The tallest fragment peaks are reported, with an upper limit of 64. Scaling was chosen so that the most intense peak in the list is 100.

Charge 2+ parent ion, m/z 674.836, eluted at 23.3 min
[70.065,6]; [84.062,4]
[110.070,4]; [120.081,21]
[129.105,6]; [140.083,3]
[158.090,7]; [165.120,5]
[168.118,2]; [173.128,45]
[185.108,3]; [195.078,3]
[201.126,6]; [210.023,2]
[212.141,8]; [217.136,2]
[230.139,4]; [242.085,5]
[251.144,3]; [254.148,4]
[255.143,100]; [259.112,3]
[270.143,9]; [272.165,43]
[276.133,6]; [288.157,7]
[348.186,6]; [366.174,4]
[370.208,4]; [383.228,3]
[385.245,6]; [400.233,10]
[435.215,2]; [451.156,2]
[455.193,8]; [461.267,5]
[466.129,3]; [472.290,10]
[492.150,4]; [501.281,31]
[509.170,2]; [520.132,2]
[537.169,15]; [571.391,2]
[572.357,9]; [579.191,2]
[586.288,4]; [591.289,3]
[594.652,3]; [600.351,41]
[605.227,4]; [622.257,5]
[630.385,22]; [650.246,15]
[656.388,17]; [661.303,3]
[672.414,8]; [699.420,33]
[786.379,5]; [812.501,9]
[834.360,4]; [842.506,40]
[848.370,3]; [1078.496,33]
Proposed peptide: AAEC[+47.9847]NIVVTQPR
P(correct): 40%
Lower-ranked matches: none
Fragment matches:
* 400.23 = y(3)
* 501.28 = y(4)
* 600.35 = y(5)
* 699.42 = y(6)
* 812.50 = y(7)
* 537.17 = b(5)
* 650.25 = b(6)
* 158.09 = y(1)-NH3
* 255.14 = y(2)-NH3
* 520.13 = b(5)-NH3
* 509.17 = a(5)
* 622.26 = a(6)
* 466.13 = int AEC[+47.9847]N
* 70.07 = P immonium

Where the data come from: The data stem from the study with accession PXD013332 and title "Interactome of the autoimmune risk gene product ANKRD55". The sample was prepared from Homo sapiens. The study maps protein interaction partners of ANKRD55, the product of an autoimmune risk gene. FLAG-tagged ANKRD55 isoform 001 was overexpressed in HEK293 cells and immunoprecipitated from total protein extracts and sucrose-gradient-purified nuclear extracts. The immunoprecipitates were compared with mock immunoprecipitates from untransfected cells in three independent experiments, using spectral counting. Sample conditions: strain: HEK293; material: cells; genotype: overexpression of FLAG-ANKRD55 isoform 001; extract: total protein extract, FLAG immunoprecipitate; method: nanoLC-MS/MS, LTQ Orbitrap XL, DDA CID. Protein cleavage by trypsin. MS2 fragmentation method: CID.